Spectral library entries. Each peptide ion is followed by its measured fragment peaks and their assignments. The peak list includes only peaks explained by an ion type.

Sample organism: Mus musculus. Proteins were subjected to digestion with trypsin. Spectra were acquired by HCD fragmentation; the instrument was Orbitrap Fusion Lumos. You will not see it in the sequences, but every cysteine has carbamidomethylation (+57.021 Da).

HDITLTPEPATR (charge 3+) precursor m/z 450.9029
175.118 115 y1
199.107 181 TP internal
222.631 121 y4++
227.101 162 PE internal
253.092 246 b2
326.673 39 y6-H2O++
335.678 51 y6++
347.202 68 y3
348.165 91 b3-H2O
366.175 100 b3
427.228 100 y4-NH3
444.254 999 y4
449.212 276 b4-H2O
467.222 206 b4
552.311 53 a5
555.286 50 y5-H2O
562.295 123 b5-H2O
573.296 99 y5
580.306 173 b5
663.342 161 b6-H2O
670.348 501 y6
681.353 45 b6
Chance of being right: 99%

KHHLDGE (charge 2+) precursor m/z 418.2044
102.054 242 imm. E
110.071 784 imm. H
130.049 314 y1-H2O
148.059 829 y1
173.055 274 DG internal
187.070 281 y2-H2O
205.081 738 y2
223.154 544 HL-CO internal
229.118 185 LD internal
247.129 203 HH-CO internal
249.133 703 b2-NH3
251.149 791 HL internal
266.160 308 b2
275.124 999 HH internal
307.654 272 b5-NH3++
316.167 303 b5++
320.107 203 y3
366.175 516 HLD internal
385.207 518 b3-H2O
386.192 290 b3-NH3
388.207 192 HHL internal
403.218 498 b3
503.233 324 HHLD internal
516.304 207 b4
570.249 485 y5
689.292 206 y6-H2O
707.306 323 y6
Chance of being right: 99%